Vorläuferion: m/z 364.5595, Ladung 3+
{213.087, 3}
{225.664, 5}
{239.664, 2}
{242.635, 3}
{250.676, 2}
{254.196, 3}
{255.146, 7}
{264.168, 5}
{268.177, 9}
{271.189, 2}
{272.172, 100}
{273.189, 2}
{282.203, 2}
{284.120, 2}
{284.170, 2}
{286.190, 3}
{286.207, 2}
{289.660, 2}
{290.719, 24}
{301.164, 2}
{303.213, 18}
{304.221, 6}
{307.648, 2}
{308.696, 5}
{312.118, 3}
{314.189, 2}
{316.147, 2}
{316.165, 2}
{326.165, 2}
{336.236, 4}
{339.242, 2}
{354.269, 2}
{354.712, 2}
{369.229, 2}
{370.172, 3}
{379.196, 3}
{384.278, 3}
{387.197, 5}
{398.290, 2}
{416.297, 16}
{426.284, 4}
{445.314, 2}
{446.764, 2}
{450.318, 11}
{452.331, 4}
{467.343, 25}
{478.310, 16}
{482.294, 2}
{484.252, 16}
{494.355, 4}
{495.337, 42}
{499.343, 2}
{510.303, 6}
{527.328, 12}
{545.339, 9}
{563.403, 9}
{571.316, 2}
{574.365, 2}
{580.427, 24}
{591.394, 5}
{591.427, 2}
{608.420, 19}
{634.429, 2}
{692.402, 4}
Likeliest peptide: KRPLLPDPR 0.99
Modifications: none; Chemical formula: C49H86N16O12; Share of listed intensity explained: 57%; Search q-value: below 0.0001; Protein match: Small ribosomal subunit protein uS7 (rpsG, A0A1G5J6L1); Order taken from the database: R2-L4, P8-R9
Explained peaks: 213.087 int. PD, 239.664 b4-NH3++, 255.146 y2-NH3, 268.177 b2-NH3, 272.172 y2, 370.172 y3-NH3, 387.197 y3, 467.343 a4, 478.310 b4-NH3, 482.294 y8++, 484.252 y4, 495.337 b4, 580.427 a5, 591.394 b5-NH3, 608.420 b5, 692.402 y6-H2O

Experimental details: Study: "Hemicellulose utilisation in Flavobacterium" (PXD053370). Organism(s): Flavobacterium sp. F52. Recorded for this sample: material: whole cells; medium: minimal A medium with glucose. Digested with trypsin. The measurements were made on Orbitrap Fusion.